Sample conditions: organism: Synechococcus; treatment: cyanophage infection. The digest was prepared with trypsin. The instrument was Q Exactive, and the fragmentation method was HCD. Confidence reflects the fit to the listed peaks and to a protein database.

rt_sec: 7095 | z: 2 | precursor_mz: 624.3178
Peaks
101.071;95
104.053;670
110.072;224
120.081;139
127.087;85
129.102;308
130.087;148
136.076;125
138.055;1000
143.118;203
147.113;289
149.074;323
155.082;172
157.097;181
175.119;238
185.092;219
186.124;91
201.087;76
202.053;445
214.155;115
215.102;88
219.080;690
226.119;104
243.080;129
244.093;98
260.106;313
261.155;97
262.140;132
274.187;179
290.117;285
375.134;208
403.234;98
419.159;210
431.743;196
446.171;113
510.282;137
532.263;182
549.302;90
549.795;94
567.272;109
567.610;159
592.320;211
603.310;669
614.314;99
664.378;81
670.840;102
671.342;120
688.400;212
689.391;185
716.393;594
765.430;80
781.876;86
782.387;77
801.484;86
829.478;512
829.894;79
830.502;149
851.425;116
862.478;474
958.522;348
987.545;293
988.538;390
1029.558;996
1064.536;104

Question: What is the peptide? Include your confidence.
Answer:
* AM(+15.99)AELIAEEVR, very strong, 99%

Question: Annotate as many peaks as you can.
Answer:
104.053: Imm-M
155.082: b2-CH4SO
175.119: y1
219.080: b2
226.119: b3-CH4SO
274.187: y2
290.117: b3
403.234: y3
419.159: b4
592.320: precursor-CH4SO 2+
603.310: y5
716.393: y6
829.478: y7
958.522: y8
1029.558: y9
Further peaks fit a co-eluting peptide: MQDAITNVINK (2+, m/z 623.83): y1 147.113, b2 260.106, y2 261.155, b3 375.134, b4 446.171, y6 688.400, y7 801.484, y9 987.545